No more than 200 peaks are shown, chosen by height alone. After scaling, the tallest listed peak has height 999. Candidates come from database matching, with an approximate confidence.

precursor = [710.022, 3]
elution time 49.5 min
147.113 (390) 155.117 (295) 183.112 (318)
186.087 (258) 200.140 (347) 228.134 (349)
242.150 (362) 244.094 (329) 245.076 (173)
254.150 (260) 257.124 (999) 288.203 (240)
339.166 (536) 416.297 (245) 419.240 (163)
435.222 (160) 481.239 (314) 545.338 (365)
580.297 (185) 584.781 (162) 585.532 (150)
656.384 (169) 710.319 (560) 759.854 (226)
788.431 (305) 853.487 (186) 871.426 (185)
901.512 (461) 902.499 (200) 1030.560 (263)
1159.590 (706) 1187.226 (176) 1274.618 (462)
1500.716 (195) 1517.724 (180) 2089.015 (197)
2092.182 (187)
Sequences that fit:
1. AANLQLNEDEELNEERLK (prob. 99%)
Elemental formula: C88H146N26O35 | Theoretical neutral mass: 2127.0444 Da | Taxon: Priestia megaterium | Residues whose order the peaks leave open: A1-N3, L4-L6, N7-E8, N13-E14, R16-L17
Assigned peaks:
ion	m/z
y1	147.113
int(AN)	186.087
y3-NH3^2	200.140
int(NL)	228.134
int(LQ)	242.150
int(NE)	244.094
int(ED)	245.076
b3	257.124
y3	416.297
b5-NH3	481.239
y4	545.338
y9^2	580.297
y5-H2O	656.384
y6	788.431
y14-NH3^2	871.426
y7	901.512
y8	1030.560
y9	1159.590
y10	1274.618
y12	1517.724

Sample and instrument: Sample from Priestia megaterium NBRC 15308 = ATCC 14581. The study examines the expression of two isoleucyl-tRNA synthetase genes (ileS1, constitutive; ileS2, stress-induced and conferring mupirocin resistance) in Priestia megaterium. Cells were grown under control conditions and with mupirocin, and their proteomes were analysed. Sample details: strain: NBRC 15308 (ATCC 14581). Digested with trypsin. The instrument was Q Exactive.